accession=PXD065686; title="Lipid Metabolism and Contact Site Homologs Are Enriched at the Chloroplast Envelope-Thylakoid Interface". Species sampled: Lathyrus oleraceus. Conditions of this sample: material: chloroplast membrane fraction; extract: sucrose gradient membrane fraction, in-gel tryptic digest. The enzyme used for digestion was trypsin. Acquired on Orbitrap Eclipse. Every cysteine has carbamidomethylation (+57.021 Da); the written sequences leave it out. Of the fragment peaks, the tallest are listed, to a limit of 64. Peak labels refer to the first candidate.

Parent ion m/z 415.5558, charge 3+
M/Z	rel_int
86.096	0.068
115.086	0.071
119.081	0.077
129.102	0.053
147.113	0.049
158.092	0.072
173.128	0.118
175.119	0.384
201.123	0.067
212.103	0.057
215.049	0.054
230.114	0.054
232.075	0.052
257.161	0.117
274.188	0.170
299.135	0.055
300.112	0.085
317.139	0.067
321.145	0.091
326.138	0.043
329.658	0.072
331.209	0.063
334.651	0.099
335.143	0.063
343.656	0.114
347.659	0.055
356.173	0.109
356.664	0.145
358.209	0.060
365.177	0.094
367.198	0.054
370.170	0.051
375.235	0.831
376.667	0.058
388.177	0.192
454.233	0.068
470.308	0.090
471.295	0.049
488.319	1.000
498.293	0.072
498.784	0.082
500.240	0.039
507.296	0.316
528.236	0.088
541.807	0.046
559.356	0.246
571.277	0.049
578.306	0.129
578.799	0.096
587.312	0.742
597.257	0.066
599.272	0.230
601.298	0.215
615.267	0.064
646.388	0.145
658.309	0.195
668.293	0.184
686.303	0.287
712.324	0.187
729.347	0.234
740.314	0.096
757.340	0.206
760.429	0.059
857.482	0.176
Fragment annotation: 175.119 is y1 +R, 274.188 is y2 +V, 375.235 is y3 +T, 488.319 is y4 +L, 559.356 is y5 +A, 646.388 is y6 +S, 760.429 is y7 +N, 857.482 is y8 +P, 507.296 is y9(2+) +R, 587.312 is y10(2+) +C, 232.075 is b2 +AC, 388.177 is b3 +R, 599.272 is b5 +PN, 686.303 is b6 +S, 343.656 is b6(2+), 757.340 is b7 +A, 158.092 is y1-NH3, 257.161 is y2-NH3, 358.209 is y3-NH3, 470.308 is y4-H2O, 471.295 is y4-NH3, 498.293 is y9-H2O(2+), 498.784 is y9-NH3(2+), 578.306 is y10-H2O(2+), 578.799 is y10-NH3(2+), 370.170 is b3-H2O, 668.293 is b6-H2O, 334.651 is b6-H2O(2+), 335.143 is b6-NH3(2+), 740.314 is b7-NH3, 571.277 is a5, 658.309 is a6, 729.347 is a7, 173.128 is internal-TV-CO, 201.123 is internal-TV, 212.103 is internal-PN, 299.135 is internal-PNS, 317.139 is internal-CR, 528.236 is internal-CRPN, 86.096 is imm(L/I)
First choice: ACRPNSALTVR (confidence 99%)
Modified residues: only the fixed ones; Chemical formula: C50H89N19O16S; Monoisotopic mass: 1243.6455 Da; Error: +0.0 ppm; Explained intensity: 80%; Bonds covered: 10 of 10; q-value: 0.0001